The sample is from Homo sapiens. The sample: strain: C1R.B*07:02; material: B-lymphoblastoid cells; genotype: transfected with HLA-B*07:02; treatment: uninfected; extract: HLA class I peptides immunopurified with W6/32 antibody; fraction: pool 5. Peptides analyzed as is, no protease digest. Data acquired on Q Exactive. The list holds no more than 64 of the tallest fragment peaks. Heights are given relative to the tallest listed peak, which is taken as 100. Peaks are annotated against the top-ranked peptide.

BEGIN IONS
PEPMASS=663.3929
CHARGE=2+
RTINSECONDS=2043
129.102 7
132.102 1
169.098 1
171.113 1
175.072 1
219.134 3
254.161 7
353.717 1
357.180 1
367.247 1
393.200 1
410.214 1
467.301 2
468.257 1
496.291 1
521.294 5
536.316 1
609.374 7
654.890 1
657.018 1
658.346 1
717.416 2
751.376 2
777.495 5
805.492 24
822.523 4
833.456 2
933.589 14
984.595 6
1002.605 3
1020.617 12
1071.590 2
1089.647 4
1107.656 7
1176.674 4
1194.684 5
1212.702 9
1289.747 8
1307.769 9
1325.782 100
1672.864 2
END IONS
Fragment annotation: 132.102 is y1, 219.134 is y2, 353.717 is b6²⁺, 367.247 is b3, 393.200 is y4, 467.301 is b8²⁺, 496.291 is b4, 521.294 is y5, 609.374 is b5, 654.890 is p-NH3²⁺, 717.416 is y7, 777.495 is a7, 805.492 is b7, 933.589 is b8, 1002.605 is b9-H2O, 1020.617 is b9, 1089.647 is b10-H2O, 1107.656 is b10, 1176.674 is b11-H2O, 1194.684 is b11, 1212.702 is y11, 1325.782 is p
First choice: IPRELPVKSSSL
ID confidence: very strong, 99%
Modified residues: none
Error: -0.2 ppm
Intensity explained: 78%
Species: Homo sapiens
Precursor neutral mass: 1324.771 Da
Residues whose order the peaks leave open: P2-R3